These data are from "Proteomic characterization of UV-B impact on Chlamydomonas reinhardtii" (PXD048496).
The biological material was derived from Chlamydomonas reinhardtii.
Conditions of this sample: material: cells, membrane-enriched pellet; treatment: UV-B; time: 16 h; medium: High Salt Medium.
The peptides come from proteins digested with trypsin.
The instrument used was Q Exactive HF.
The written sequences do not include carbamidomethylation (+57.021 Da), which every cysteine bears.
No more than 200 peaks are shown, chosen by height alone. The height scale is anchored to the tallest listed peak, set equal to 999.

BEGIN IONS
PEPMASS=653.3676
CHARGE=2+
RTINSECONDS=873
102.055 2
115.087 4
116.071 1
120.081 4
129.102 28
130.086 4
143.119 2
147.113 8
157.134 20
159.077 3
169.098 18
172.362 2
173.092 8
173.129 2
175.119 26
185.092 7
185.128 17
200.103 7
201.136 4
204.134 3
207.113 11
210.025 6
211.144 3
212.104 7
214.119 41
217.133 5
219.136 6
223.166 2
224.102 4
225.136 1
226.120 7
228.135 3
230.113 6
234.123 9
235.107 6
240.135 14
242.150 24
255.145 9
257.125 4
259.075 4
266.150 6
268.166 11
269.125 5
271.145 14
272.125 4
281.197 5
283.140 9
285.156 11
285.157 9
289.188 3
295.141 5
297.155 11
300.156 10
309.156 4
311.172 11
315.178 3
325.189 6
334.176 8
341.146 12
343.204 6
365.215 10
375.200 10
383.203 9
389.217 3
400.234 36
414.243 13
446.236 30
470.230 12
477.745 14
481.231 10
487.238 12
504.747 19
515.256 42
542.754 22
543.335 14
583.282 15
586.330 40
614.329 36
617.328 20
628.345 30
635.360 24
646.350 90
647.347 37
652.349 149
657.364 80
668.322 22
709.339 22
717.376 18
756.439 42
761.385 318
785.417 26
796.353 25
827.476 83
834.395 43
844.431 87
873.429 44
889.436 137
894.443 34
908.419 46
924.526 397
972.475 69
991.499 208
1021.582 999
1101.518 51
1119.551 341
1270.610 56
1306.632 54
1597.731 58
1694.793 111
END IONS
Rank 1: AAAAPPAVATAAAPR
Conf.: firm, 99%
Modified residues: none
Theoretical neutral mass: 1304.7201 Da
Matched intensity: 40%
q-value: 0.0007
Species: Chlamydomonas reinhardtii
Cleavage: one end was not made by the enzyme
Order taken from the database: T10-A11, A13-P14
Peak annotations:
115.09,a2
169.10,int AP
173.09,int AT
175.12,y1
214.12,b3
240.14,int AAP
242.15,int AVA
255.15,y2-NH3
266.15,int APP
268.17,int PAV
285.16,b4
311.17,int AAAP
343.20,y3
414.24,y4
586.33,y6
657.36,y7
756.44,y8
827.48,y9
924.53,y10
1021.58,y11